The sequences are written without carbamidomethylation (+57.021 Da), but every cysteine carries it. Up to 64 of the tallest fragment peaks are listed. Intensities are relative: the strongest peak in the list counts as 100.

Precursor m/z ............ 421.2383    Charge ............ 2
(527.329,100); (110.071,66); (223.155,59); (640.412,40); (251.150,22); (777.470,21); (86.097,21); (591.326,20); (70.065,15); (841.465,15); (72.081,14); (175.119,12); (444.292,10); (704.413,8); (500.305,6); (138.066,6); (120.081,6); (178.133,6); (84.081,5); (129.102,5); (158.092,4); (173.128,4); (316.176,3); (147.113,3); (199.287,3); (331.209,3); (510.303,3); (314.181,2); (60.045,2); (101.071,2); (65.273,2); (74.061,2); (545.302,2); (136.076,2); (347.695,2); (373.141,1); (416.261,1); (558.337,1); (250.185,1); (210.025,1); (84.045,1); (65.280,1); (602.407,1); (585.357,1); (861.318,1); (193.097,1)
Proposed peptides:
#1 HIM[Oxidation]LGVR	0.99
Mods: oxidation on M3; Calculated mass: 840.4640 Da; Intensity explained: 78%; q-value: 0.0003; Protein: Histone H2A (G4VN61); Position in protein: 83-89; Taxon: Schistosoma mansoni; Observed mass: 840.462 Da
Assigned peaks: [(527.329, "y5-CH4SO"), (110.071, "Imm-H"), (223.155, "a2"), (640.412, "y6-CH4SO"), (251.150, "b2"), (86.097, "Imm-L/I"), (591.326, "y5"), (841.465, "parent"), (72.081, "Imm-V"), (175.119, "y1"), (444.292, "y4"), (704.413, "y6"), (158.092, "y1-NH3"), (331.209, "y3"), (314.181, "y3-NH3")]

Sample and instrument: Sampled organism(s): Schistosoma mansoni. Sample details: material: esophageal fragment of adult worm; time: adult, 45 days after mouse infection. Proteins were proteolysed with trypsin. Which instrument? Q Exactive HF.